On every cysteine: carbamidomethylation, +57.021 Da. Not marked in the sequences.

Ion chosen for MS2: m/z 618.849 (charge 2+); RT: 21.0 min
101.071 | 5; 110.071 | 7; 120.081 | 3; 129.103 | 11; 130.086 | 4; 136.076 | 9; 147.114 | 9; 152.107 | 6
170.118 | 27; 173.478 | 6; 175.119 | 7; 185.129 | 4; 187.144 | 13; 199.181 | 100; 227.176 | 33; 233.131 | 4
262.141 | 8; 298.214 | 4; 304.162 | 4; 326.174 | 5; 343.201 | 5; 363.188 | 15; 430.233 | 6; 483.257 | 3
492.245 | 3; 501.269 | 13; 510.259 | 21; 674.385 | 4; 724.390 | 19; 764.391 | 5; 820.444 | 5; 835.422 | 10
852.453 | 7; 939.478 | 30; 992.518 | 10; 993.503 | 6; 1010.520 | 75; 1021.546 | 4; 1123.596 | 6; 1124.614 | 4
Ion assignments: y1 = 147.11; y2 = 262.14; y3 = 363.19; y4 = 510.26; y5 = 724.39; y6 = 852.45; y7 = 939.48; y8 = 1010.52; y9 = 1123.60; b2 = 227.18; b3 = 298.21; y1-H2O = 129.10; y1-NH3 = 130.09; y4-H2O = 492.25; y6-NH3 = 835.42; y8-H2O = 992.52; a2 = 199.18; IA internal = 185.13; QK[+86.0368] internal = 343.20; SQK[+86.0368] internal = 430.23; ASQK[+86.0368] internal = 501.27; immonium Q = 101.07; immonium F = 120.08
Assignment: LIASQK[+86.0368]FTDK
Match confidence: 0.90
Could also be: none close
Modified residues: hydroxyisobutyrylation on K6
Molecular formula: C56H93N13O18
Theoretical neutral mass: 1235.6762 Da
Backbone bonds with an ion: 9 of 9
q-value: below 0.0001

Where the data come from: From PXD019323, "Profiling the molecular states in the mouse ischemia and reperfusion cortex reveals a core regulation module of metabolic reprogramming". Sample source (organism): Mus musculus. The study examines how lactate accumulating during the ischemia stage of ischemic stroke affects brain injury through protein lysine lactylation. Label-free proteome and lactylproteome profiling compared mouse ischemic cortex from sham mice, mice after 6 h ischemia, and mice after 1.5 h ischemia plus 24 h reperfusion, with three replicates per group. Peptides were generated by digestion with trypsin. MS2 spectra: HCD, acquired on Q Exactive Plus.